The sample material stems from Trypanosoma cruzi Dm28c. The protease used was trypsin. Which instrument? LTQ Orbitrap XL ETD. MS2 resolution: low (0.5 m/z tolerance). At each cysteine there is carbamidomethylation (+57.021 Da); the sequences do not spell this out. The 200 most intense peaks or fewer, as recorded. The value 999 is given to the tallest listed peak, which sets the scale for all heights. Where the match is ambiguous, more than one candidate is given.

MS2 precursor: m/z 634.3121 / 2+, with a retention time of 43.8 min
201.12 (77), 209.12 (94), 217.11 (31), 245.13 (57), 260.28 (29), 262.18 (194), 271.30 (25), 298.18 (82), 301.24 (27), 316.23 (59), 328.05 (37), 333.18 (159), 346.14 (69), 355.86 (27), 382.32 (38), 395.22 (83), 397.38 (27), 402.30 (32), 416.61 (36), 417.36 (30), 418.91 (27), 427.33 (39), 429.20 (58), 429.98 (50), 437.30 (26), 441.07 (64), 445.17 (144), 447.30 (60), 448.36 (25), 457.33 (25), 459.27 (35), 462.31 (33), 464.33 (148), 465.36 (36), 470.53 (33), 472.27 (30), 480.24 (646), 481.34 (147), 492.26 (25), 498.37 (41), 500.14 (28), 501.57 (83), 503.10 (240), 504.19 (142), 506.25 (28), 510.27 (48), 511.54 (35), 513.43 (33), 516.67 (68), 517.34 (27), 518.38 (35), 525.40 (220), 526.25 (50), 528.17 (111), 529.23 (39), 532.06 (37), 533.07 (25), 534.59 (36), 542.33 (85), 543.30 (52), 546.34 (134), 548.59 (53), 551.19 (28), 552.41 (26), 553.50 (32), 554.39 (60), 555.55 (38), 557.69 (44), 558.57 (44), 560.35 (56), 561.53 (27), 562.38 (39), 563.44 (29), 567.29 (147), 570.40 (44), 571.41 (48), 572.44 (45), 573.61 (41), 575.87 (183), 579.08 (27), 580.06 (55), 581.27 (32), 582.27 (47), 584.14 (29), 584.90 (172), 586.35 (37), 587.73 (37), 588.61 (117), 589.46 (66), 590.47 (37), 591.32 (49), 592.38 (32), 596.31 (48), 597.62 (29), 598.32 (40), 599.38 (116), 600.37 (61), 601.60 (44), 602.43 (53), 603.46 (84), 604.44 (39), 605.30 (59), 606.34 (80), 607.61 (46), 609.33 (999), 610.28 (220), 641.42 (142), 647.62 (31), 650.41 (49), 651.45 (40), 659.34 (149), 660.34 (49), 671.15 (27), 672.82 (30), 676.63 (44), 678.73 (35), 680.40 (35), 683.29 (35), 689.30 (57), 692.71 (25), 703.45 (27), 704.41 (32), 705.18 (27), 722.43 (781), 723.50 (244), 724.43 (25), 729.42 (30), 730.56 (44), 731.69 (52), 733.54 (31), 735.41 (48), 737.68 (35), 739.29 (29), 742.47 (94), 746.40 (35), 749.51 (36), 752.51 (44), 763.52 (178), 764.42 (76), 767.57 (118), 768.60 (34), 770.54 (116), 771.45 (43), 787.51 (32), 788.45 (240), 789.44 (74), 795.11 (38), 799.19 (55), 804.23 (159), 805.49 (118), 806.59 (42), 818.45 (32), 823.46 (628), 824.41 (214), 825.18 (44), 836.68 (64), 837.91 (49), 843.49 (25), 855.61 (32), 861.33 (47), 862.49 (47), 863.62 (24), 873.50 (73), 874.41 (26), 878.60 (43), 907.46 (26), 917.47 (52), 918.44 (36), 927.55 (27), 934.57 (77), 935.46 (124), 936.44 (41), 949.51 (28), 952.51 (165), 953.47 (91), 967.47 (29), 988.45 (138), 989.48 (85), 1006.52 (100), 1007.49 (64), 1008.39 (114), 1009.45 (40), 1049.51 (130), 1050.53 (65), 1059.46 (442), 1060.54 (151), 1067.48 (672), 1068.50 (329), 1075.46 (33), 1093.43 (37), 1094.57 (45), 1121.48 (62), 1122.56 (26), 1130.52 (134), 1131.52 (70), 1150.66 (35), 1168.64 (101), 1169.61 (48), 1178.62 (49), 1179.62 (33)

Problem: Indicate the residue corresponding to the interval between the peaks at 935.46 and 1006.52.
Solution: The step is 71.06; alanine (A) has residue mass 71.04 and matches it.

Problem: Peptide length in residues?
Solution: It contains 11 residues.

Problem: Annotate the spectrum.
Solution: y2 +SR at 262.18 | y3 +A at 333.18 | y4 +F at 480.24 | y5 +E at 609.33 | y6 +L at 722.43 | y7 +T at 823.46 | y8 +E at 952.51 | y9 +D at 1067.48 | y10 +T at 1168.64 | y10++ at 584.90 | b2 +VT at 201.12 | b4 +DE at 445.17 | b5 +T at 546.34 | b6 +L at 659.34 | b7 +E at 788.45 | b8 +F at 935.46 | b9 +A at 1006.52 | b10 +S at 1093.43 | y5-H2O at 591.32 | y6-H2O at 704.41 | y7-H2O at 805.49 | y9-H2O at 1049.51 | b3-H2O at 298.18 | b5-H2O at 528.17 | b6-H2O at 641.42 | b8-H2O at 917.47 | b9-H2O at 988.45 | y4 M+1 at 481.34 | b5-H2O M+1 at 529.23 | y5 M+1 at 610.28 | b6 M+1 at 660.34 | y6 M+1 at 723.50 | b7 M+1 at 789.44 | y7-H2O M+1 at 806.59 | y7 M+1 at 824.41 | b8-H2O M+1 at 918.44 | b8 M+1 at 936.44 | y8 M+1 at 953.47 | b9-H2O M+1 at 989.48 | b9 M+1 at 1007.49 | y9 M+1 at 1068.50 | y10 M+1 at 1169.61

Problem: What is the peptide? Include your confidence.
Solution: VTDETLEFASR - confident

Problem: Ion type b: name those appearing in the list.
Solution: b2, b4, b5, b6, b7, b8, b9 and b10.